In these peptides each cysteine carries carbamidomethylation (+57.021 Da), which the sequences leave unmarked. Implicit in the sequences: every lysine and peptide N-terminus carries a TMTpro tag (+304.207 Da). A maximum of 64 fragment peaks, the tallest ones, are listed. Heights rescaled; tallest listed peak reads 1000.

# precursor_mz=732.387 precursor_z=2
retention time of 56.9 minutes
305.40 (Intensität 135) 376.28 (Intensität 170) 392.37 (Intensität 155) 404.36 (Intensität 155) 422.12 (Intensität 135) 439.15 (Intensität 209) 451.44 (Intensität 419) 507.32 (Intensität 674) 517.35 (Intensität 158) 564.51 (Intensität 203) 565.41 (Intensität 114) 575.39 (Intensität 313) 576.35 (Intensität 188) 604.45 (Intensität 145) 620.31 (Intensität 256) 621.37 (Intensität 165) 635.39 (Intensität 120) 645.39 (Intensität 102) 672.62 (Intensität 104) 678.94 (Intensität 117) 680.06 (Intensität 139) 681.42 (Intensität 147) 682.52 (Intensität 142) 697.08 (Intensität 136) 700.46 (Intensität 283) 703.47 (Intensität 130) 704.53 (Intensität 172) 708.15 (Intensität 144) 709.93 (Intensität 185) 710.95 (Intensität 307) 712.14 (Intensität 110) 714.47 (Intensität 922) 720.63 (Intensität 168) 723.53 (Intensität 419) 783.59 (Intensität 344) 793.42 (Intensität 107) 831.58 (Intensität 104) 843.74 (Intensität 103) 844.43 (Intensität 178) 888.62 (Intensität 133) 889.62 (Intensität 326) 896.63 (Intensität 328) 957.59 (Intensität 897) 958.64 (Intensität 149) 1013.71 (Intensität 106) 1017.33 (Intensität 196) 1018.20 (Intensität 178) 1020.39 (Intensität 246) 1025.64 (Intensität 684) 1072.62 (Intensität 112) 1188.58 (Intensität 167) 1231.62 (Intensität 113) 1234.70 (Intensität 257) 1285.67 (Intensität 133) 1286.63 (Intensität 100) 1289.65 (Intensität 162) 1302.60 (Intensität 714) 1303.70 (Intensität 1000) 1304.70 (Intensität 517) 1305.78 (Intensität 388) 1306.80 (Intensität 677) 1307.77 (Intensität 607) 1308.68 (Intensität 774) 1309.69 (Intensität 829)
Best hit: SDIYLEYTR (confident)
Modified residues: only the fixed ones
Monoisotopic mass: 1462.7628 Da
Bond coverage: 8 of 8
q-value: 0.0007
Protein's organism: Homo sapiens
Neutral mass: 1462.759 Da
Residues whose order the peaks leave open: none
Fragment matches: b1 392.37 | b2 507.32 | b3 620.31 | y5 681.42 | precursor-H2O²⁺ 723.53 | b4 783.59 | y6 844.43 | b5 896.63 | y7 957.59 | y7 iso1 958.64 | b6 1025.64 | y8 1072.62 | b7 1188.58 | b8 1289.65

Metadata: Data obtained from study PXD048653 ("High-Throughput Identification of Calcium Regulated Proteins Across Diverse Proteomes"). The biological source of the sample is Homo sapiens. Recorded for this sample: strain: HEK293T; material: cell lysate, soluble fraction after heating; treatment: thermal gradient 42-62 °C (PISA); fraction: 2. The protease used was trypsin. Precursors were fragmented using CID; instrument: Orbitrap Eclipse. Fragment m/z values are accurate only to about 0.5.